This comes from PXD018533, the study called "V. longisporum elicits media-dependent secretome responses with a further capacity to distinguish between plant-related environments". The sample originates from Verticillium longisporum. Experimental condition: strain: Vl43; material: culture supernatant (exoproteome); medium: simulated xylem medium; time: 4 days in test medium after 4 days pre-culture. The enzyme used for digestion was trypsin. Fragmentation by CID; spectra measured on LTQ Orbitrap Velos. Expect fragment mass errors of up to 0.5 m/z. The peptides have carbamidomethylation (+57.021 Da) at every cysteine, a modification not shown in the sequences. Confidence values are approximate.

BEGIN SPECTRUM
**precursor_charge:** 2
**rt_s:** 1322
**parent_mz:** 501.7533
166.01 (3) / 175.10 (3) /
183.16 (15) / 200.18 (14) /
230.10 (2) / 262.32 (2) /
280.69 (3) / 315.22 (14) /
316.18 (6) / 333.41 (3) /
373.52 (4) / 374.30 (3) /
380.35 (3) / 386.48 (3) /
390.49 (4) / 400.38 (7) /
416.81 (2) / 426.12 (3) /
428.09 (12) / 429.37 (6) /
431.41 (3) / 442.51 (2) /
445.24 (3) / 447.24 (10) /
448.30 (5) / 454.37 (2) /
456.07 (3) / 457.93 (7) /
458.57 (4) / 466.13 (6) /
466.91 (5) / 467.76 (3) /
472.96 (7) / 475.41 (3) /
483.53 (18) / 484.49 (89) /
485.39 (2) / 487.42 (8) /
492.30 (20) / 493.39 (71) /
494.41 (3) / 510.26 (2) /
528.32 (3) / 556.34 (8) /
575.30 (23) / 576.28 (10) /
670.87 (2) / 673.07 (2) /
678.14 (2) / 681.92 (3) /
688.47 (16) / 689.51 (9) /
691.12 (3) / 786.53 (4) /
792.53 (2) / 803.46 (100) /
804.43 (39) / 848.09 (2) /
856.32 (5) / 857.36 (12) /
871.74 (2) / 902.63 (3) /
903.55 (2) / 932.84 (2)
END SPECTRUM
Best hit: AQDIQGGWK
Conf.: almost certain, 99%
PTMs: none
Measured neutral mass: 1001.492 Da
Order not shown by the fragments: A1-Q2, G6-K9
Peaks accounted for: 183.16: b2-NH3 | 200.18: b2 | 315.22: b3 | 447.24: y4 | 528.32: a5 | 556.34: b5 | 575.30: y5 | 576.28: y5 iso1 | 688.47: y6 | 689.51: y6 iso1 | 786.53: y7-NH3 | 803.46: y7 | 804.43: y7 iso1